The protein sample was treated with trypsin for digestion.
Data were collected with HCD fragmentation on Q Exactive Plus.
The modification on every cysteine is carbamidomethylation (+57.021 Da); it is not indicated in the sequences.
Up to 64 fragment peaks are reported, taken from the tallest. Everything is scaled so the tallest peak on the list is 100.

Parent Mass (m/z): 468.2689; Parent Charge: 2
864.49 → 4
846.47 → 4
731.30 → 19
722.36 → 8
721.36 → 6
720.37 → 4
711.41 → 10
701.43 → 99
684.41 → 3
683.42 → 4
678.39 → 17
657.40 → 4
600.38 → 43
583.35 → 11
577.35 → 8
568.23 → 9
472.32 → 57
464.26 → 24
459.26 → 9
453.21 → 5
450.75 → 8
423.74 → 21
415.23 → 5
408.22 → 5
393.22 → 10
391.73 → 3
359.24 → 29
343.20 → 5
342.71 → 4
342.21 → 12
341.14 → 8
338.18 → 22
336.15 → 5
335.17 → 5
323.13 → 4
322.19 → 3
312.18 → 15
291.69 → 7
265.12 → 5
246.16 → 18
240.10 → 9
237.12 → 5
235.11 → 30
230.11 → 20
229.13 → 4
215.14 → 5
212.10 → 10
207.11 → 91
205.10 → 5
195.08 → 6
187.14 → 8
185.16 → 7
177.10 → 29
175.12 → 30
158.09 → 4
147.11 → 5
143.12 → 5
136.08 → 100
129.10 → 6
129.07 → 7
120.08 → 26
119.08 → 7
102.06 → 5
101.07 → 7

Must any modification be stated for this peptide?
No modification to report.

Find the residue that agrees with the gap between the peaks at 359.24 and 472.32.
The distance between the peaks is 113.08, which fits the residue mass of leucine or isoleucine (L/I), 113.08.

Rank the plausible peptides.
AYTQILAR (secure)

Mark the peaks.
101.07: imm Q, 136.08: imm Y, 158.09: y1-NH3, 175.12: y1, 207.11: a2, 212.10: TQ-H2O internal, 229.13: y2-NH3, 230.11: TQ internal, 235.11: b2, 237.12: YT-CO internal, 246.16: y2, 265.12: YT internal, 336.15: b3, 342.21: y3-NH3, 342.71: y6-NH3(2+), 343.20: TQI internal, 359.24: y3, 423.74: y7-H2O(2+), 459.26: parent-H2O(2+), 472.32: y4, 583.35: y5-NH3, 600.38: y5, 683.42: y6-H2O, 684.41: y6-NH3, 701.43: y6, 846.47: y7-H2O, 864.49: y7